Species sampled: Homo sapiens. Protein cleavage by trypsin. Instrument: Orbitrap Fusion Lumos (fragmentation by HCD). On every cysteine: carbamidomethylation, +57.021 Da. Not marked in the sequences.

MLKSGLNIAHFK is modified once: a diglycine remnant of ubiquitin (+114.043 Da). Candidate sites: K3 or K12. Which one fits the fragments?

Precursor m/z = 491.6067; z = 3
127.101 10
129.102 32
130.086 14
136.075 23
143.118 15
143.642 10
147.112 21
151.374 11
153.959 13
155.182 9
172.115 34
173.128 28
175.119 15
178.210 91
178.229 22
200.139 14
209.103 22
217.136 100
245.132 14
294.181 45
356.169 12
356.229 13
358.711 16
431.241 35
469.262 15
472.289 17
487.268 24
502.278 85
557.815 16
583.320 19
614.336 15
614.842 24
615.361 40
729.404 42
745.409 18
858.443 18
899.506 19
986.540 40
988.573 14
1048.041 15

The fragment evidence, y2 at 294.181, y4 at 502.278 and y5 at 615.361, agrees with K3 but not with K12. The modification sits at K3, so the peptide is MLK(+114.04)SGLNIAHFK.

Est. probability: 0.99
Fragment ions: 147.112 is y1 | 294.181 is y2 | 431.241 is y3 | 502.278 is y4 | 615.361 is y5 | 729.404 is y6 | 899.506 is y8 | 986.540 is y9 | 614.842 is y10²⁺ | 245.132 is b2 | 487.268 is b3 | 858.443 is b7 | 129.102 is y1-H2O | 130.086 is y1-NH3 | 469.262 is b3-H2O | 217.136 is a2 | 209.103 is internal AH | 356.169 is internal AHF | 356.229 is internal LK(+114.04)